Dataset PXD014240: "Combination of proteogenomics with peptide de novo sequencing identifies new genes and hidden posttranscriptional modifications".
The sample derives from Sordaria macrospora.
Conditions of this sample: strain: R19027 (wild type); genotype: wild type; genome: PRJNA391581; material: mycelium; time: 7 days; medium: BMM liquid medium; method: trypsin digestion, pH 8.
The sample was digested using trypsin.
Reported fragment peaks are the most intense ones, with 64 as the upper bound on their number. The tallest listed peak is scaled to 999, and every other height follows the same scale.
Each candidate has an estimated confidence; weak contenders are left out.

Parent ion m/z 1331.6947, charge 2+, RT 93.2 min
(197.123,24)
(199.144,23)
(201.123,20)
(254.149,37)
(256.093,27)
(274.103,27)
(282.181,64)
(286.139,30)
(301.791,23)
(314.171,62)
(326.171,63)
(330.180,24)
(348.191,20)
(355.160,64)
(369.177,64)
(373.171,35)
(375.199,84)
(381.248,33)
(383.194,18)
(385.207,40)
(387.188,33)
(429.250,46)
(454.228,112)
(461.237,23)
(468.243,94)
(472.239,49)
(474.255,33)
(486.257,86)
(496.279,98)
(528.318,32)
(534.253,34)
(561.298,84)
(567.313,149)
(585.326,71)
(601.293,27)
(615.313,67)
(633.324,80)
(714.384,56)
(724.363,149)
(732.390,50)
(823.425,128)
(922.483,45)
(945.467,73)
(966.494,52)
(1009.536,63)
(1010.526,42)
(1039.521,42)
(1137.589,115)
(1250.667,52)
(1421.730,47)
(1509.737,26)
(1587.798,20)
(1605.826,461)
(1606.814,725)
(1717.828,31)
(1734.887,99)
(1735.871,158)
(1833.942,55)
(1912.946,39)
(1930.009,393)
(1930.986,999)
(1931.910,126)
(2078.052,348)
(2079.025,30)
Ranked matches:
* VVDASIFPVEPSGNIQSVVYSVAER (99%)
Molecular formula: C119H188N30O39
Calculated mass: 2661.3650 Da
Precursor error: +3.7 ppm
Intensity explained: 59%
Bond coverage: 18 of 24
Protein: Glucose-methanol-choline oxidoreductase N-terminal domain-containing protein (SMACR_03818, A0A8S8ZLY7)
Location: 585-609
Organism: Sordaria macrospora
Peak identities:
- y18, 1930.986
- y15, 1605.826
- y19, 2078.052
- y6, 724.363
- b6-18, 567.313
- y7, 823.425
- y10, 1137.589
- b5-18, 454.228
- y16, 1734.887
- y5, 561.298
- y3, 375.199
- b6, 585.326
- y9, 1009.536
- int. PVE, 326.171
- b3, 314.171
- b7-18, 714.384
- y17, 1833.942
- y11, 1250.667
- b7, 732.390
- b5, 472.239
- y13, 1421.730
- y8, 922.483
- y19^2, 1039.521
- b4, 385.207
- y18-18, 1912.946
- int. VDAS, 373.171
- int. DASI, 387.188
- y16-17, 1717.828
- int. VDA, 286.139
- int. DAS, 274.103
- int. DAS-18, 256.093
- int. SIF-18, 330.180
- b2, 199.144
- int. SI, 201.123
- int. SIF, 348.191
- y15-18, 1587.798